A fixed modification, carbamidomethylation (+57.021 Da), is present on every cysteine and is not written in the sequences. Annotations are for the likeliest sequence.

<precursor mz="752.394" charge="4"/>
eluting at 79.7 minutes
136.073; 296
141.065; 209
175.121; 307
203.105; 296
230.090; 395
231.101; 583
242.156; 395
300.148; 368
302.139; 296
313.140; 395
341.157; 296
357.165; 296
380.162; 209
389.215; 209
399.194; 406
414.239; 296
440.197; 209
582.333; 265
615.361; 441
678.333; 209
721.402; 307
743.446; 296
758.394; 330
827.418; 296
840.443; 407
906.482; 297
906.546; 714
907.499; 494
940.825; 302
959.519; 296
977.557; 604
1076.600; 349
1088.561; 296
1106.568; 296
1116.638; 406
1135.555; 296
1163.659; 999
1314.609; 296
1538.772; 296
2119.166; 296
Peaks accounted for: 175.121 = y1 | 615.361 = y6 | 743.446 = y7 | 977.557 = y9 | 1076.600 = y10 | 1163.659 = y11 | 582.333 = y11^2 | 959.519 = y17^2 | 2119.166 = y19 | 840.443 = y23^3 | 940.825 = y26^3 | 399.194 = b4-H2O | 136.073 = Y immonium
Leading candidate: SVTEAGTELSNEERNLLSVAYKNVVGAR - high, 90%
Formula: C127H212N38O46; Theoretical neutral mass: 3005.5418 Da; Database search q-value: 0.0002; Observed mass: 3005.547 Da

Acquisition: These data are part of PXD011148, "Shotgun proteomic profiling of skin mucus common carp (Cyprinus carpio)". organism=Cyprinus carpio. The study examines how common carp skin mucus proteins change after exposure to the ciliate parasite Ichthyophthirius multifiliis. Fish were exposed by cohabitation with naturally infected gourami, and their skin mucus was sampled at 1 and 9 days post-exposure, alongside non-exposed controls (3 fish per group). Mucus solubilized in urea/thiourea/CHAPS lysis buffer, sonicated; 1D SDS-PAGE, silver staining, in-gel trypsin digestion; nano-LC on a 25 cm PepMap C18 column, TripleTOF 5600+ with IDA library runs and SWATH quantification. Conditions of this sample: material: skin mucus; treatment: non-exposed control; group: non-exposed control. Digestion was done with trypsin. The mass spectrometer used for acquisition was TripleTOF 5600.